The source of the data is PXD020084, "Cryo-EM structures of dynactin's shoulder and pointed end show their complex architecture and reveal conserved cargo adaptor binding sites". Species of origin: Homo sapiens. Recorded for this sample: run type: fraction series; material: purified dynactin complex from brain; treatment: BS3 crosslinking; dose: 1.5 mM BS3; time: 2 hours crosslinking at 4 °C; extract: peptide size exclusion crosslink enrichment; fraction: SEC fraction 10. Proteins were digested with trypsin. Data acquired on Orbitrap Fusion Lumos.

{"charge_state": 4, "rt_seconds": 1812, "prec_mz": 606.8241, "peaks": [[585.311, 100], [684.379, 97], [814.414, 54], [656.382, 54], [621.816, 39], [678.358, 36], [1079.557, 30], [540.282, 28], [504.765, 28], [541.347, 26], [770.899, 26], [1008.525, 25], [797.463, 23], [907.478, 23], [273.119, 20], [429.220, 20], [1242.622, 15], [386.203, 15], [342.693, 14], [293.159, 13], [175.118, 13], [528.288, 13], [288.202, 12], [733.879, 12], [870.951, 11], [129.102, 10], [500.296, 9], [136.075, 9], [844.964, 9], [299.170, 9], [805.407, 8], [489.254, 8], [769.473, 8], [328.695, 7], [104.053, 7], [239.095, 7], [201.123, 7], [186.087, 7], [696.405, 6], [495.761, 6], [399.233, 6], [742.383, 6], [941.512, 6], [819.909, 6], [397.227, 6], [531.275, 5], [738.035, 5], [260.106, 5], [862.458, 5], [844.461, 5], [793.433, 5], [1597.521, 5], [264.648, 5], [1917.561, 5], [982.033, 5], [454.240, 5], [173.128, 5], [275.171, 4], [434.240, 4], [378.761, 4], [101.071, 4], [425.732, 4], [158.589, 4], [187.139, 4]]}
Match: RSGAGVGVLSGQLYATGGHDGPLVR 99%
Chemical formula: C104H170N34O33 | Precursor mass error: +0.1 ppm | Backbone bonds with an ion: 17 of 24 | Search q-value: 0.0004 | Source protein: Kelch-like protein 3 (KLHL3, Q9UH77) | Residues: 480-504 | Neutral mass: 2423.267 Da | Order not fixed by the main ion series: R1-G5, G21-V24
Fragment assignments:
101.07  imm(Q)
136.08  imm(Y)
173.13  LS-CO internal
175.12  y(1)
186.09  GQ internal
201.12  LS internal
264.65  b(6) 2+
273.12  SGQ internal
293.16  b(7) 2+
299.17  GQL internal
328.70  y(6) 2+
342.69  b(8) 2+
386.20  LSGQ internal
399.23  b(9) 2+
425.73  y(8) 2+
429.22  b(5)
434.24  b(10)-NH3 2+
454.24  y(9) 2+
495.76  y(10)-H2O 2+
500.30  a(6)
504.77  y(10) 2+
528.29  b(6)
531.28  y(11)-H2O 2+
540.28  y(11) 2+
541.35  y(5)
585.31  b(7)
621.82  y(12) 2+
656.38  y(6)
678.36  y(13) 2+
684.38  b(8)
733.88  y(14)-NH3 2+
742.38  y(14) 2+
769.47  a(9)
770.90  y(15) 2+
793.43  y(7)
797.46  b(9)
805.41  y(16)-H2O 2+
814.41  y(16) 2+
870.95  y(17) 2+
907.48  y(9)
941.51  b(11)
1008.53  y(10)
1079.56  y(11)
1242.62  y(12)